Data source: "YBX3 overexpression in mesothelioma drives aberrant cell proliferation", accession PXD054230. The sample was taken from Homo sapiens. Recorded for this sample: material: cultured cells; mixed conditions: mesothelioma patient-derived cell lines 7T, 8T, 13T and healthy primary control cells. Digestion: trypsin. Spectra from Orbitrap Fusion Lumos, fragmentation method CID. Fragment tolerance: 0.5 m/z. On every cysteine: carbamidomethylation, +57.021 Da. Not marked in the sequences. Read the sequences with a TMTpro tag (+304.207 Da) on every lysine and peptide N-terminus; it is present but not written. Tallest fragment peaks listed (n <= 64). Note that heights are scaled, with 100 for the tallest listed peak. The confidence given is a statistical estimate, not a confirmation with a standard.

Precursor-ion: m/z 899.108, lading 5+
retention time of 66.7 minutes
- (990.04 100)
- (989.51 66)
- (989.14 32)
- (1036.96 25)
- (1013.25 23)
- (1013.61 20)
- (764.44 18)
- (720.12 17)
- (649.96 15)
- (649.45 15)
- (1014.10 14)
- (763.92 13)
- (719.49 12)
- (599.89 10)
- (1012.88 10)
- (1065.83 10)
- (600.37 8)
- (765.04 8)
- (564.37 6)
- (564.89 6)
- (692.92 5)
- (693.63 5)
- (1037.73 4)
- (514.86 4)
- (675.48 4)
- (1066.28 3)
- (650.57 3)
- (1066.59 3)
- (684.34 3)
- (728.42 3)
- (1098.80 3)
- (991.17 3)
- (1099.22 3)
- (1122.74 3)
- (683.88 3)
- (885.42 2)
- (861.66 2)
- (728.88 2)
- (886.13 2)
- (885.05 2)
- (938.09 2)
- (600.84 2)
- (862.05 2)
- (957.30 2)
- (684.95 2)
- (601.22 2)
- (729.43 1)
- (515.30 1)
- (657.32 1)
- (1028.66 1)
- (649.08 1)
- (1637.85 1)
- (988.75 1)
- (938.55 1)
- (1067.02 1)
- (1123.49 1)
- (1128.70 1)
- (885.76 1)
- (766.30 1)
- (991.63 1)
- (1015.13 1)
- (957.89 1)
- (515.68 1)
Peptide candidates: {"LASVPAGGAVAVSAAPGSAAPAAGSAPAAAEEKKDEK": "very likely, 90%"}
Chemical formula: C172[13C]28H332N44[15N]8O62
Theoretical neutral mass: 4490.5127 Da
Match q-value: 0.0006
Organism: Homo sapiens
Order taken from the database: L1-V4, P5-A11, P16-A19, A20-K37
Ion assignments: 599.89 b11 2+; 649.45 b12 2+; 675.48 b4; 763.92 b15 2+; 885.42 y18 3+; 989.51 y22 3+; 1013.25 y23 3+; 1036.96 y24 3+; 1065.83 y25 3+; 1066.28 b23-H2O 2+; 1098.80 y26 3+